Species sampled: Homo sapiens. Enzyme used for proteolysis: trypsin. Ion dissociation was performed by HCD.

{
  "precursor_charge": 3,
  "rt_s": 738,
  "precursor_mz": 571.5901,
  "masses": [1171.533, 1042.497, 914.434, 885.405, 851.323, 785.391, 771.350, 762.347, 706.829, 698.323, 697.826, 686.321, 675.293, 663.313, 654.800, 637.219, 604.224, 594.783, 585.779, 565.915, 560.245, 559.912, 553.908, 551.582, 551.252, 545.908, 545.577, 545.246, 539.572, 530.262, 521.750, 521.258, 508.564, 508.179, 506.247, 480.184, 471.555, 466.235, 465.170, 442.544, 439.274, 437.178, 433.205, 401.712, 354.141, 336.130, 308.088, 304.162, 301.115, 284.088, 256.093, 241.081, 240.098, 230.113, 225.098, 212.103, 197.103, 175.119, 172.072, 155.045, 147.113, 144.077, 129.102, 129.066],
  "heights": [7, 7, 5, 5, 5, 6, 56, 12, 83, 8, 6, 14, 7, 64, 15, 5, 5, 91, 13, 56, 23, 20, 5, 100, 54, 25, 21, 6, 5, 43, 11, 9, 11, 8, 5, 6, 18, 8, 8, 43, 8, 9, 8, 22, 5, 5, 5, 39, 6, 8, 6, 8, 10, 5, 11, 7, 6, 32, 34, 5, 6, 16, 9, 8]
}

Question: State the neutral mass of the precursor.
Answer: (m/z − 1.00728) × 3 = 1711.748 Da.

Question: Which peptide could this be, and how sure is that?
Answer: (+43.01)-QESHEQEVNREER (prob. 99%)

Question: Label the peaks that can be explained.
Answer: y1 175.119, y2 304.162, y3 433.205, y6++ 401.712, y7++ 466.235, y8++ 530.262, y9++ 594.783, y10++ 663.313, y10+++ 442.544, y11++ 706.829, y11+++ 471.555, y12++ 771.350, b1 172.072, b2 301.115, y5-NH3 686.321, y6-NH3 785.391, y7-NH3 914.434, y8-NH3 1042.497, y8-H2O++ 521.258, y8-NH3++ 521.750, y9-NH3 1171.533, y9-H2O++ 585.779, y10-NH3++ 654.800, y11-H2O++ 697.826, y12-H2O++ 762.347, b2-NH3 284.088, b4-NH3 508.179, b5-NH3 637.219, a1 144.077, parent-NH3+++ 565.915, internal-SH-CO 197.103, internal-SH 225.098, internal-ESH-H2O 336.130, internal-ESH 354.141, y11-H2O++ M+1 698.323